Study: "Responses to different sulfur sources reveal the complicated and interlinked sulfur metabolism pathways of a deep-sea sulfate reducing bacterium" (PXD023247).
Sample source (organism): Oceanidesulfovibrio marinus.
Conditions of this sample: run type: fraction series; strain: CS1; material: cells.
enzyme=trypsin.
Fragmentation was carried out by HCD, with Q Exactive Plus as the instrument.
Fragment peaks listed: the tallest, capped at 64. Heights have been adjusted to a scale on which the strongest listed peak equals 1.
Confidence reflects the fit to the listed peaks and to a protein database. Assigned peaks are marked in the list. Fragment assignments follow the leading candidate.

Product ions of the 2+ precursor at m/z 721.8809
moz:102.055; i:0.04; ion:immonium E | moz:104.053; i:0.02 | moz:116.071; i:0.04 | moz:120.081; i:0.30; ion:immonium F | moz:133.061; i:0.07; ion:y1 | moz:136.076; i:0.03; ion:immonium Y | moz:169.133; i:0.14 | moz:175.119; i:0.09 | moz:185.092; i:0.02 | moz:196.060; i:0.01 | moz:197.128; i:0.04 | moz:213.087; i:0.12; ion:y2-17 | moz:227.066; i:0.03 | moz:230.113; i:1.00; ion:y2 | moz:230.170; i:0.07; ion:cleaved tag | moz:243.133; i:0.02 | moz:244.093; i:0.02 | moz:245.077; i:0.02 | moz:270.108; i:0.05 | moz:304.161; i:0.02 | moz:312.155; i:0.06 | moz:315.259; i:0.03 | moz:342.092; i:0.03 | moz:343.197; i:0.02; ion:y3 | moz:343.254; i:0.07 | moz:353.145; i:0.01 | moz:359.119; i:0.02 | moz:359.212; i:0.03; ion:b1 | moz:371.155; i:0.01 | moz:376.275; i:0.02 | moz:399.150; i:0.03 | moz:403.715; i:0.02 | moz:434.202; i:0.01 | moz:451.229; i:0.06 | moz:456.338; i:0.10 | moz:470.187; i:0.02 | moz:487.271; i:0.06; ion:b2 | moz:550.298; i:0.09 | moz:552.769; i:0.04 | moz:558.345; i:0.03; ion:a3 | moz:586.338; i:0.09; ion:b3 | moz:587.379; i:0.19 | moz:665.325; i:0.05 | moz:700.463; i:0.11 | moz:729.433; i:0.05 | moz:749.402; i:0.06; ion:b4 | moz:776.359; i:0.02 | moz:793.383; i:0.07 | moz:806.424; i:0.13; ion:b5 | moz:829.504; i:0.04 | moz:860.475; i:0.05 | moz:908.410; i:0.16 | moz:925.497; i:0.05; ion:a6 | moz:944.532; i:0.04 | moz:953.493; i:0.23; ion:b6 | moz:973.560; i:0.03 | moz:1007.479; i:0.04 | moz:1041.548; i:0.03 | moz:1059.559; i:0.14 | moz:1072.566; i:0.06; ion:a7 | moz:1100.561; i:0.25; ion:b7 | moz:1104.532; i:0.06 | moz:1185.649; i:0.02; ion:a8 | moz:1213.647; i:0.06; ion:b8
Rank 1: (tmt)-EQVYGFFIPN, confident, 99%
Mass error: +1.9 ppm; Matched intensity: 55%; Bonds covered: 9 of 9; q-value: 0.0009; From protein: Iron-containing alcohol dehydrogenase (DQK91_21595, A0A6P1Z9T4); Precursor neutral mass: 1441.747 Da; Cleavage: one end was not made by the enzyme